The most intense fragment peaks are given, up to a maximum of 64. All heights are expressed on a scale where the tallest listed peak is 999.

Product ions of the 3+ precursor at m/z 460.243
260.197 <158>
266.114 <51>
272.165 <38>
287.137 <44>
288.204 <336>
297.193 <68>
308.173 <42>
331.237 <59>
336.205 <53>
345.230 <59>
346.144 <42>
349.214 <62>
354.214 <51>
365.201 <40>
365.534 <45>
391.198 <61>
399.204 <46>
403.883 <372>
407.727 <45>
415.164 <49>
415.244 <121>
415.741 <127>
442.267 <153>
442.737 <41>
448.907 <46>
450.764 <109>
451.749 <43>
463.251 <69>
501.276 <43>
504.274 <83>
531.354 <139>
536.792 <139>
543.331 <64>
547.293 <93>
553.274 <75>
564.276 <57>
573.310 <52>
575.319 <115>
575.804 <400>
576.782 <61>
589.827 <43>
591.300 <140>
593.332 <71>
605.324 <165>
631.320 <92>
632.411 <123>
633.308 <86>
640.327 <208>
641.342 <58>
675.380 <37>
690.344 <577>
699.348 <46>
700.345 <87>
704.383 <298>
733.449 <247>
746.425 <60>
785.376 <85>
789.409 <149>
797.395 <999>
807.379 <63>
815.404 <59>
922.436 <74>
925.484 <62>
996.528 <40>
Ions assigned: {"553.274": "y5", "700.345": "y6", "797.395": "y7", "399.204": "y7++", "925.484": "y8", "463.251": "y8++", "996.528": "y9", "547.293": "y10++", "365.201": "y10+++", "575.804": "y11++", "640.327": "y12++", "631.320": "y12-H2O++", "297.193": "int(PAK)", "354.214": "int(GPAK)", "365.534": "y10+++ isotope"}
Top hit: VEGPAKPFGASYR
Match probability: 0.99
Modifications: none
Share of listed intensity explained: 31%
Protein match: Restriction/modification enzyme (MXAN_1808, Q1DBB9)
Position in protein: 1527-1539
Taxon: Myxococcus xanthus
Order not fixed by the main ion series: G9-R13

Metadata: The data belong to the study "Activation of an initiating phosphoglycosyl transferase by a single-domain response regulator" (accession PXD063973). Organism(s): Myxococcus xanthus DK 1622. Sample details: strain: DK1622 background; material: cells. Protein digestion was performed with trypsin. Instrument used: Orbitrap Exploris 480. Fragmentation used: HCD.